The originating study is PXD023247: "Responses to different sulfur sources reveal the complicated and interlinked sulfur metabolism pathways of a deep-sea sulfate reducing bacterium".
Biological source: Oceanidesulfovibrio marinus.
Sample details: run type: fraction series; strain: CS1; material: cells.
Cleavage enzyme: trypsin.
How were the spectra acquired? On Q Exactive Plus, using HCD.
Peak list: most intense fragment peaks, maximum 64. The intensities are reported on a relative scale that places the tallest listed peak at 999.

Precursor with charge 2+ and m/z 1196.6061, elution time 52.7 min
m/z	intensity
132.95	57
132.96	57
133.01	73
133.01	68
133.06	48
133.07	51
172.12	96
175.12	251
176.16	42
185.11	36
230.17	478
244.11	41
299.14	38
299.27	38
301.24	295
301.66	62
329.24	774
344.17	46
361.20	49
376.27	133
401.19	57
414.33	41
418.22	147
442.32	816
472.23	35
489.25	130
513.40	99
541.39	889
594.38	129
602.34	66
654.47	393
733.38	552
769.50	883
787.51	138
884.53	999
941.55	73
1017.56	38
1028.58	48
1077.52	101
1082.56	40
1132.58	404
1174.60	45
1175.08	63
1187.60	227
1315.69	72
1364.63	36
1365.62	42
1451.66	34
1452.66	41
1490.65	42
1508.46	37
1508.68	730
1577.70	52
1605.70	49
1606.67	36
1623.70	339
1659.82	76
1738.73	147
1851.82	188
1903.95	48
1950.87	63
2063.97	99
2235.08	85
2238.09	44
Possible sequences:
1) [+229.1629]-VLVLDN[+0.9840]GSGTETQDMLAGWR: high
Modifications: a TMT 6/10/11-plex tag on the N-terminus and deamidation on N6 | Formula: C100[13C]4H167N26[15N]O35S | Precursor mass error: +1.4 ppm | Matched intensity: 83% | Bond coverage: 15 of 19 | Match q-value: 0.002 | Precursor neutral mass: 2391.198 Da | Residues the ladder does not order: G9-E11, T12-D14
Marked peaks: y1 at 175.12, cleaved tag at 230.17, int GW at 244.11, a1 at 301.24, b1 at 329.24, y2-NH3 at 344.17, y2 at 361.20, y3-NH3 at 401.19, a2 at 414.33, y3 at 418.22, b2 at 442.32, y4-NH3 at 472.23, y4 at 489.25, a3 at 513.40, b3 at 541.39, y5 at 602.34, b4 at 654.47, y6 at 733.38, b5 at 769.50, b6 at 884.53, b7 at 941.55, b8 at 1028.58, y9 at 1077.52, p-H2O(2+) at 1187.60, b11 at 1315.69, y12 at 1364.63, y12 M+1 at 1365.62, y13 at 1451.66, y13 M+1 at 1452.66, y14 at 1508.68, y15-H2O at 1605.70, y15-NH3 at 1606.67, y15 at 1623.70, b14 at 1659.82, y16 at 1738.73, y17 at 1851.82, b16 at 1903.95, y18 at 1950.87, y19 at 2063.97